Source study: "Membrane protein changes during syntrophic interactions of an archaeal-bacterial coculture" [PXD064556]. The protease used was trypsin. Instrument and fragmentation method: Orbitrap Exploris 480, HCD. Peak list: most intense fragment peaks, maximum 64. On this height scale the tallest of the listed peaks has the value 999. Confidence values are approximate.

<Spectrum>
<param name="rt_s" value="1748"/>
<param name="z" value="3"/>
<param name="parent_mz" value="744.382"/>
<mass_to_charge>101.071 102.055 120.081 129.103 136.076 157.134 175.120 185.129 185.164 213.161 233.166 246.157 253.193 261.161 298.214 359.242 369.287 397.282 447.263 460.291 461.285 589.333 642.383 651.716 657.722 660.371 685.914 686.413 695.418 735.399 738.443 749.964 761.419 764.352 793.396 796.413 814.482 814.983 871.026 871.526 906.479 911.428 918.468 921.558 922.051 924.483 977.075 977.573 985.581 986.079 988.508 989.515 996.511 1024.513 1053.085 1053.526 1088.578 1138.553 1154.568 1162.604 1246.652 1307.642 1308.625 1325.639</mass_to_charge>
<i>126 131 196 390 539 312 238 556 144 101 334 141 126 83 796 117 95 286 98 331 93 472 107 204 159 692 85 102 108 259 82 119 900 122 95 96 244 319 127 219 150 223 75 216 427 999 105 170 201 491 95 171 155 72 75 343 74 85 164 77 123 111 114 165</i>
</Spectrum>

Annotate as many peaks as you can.
  175.120 y1
  246.157 y2
  359.242 y3
  460.291 y4
  589.333 y5
  660.371 y6
  761.419 y7
  924.483 y8
  1053.526 y9
  1154.568 y10
  1325.639 y12
  185.129 b2
  298.214 b3
  397.282 b4
  157.134 a2
  369.287 a4
  185.164 internal IV-CO
  213.161 internal IV
  102.055 immonium E
  136.076 immonium Y

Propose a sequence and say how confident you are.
{"ALIVYGSTTGNTEYTAETIAR": "99%"}

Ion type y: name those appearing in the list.
y1, y2, y3, y4, y5, y6, y7, y8, y9, y10 and y12.

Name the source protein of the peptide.
Flavodoxin (DVU_2680, P00323, Nitratidesulfovibrio vulgaris), residues 4 to 24.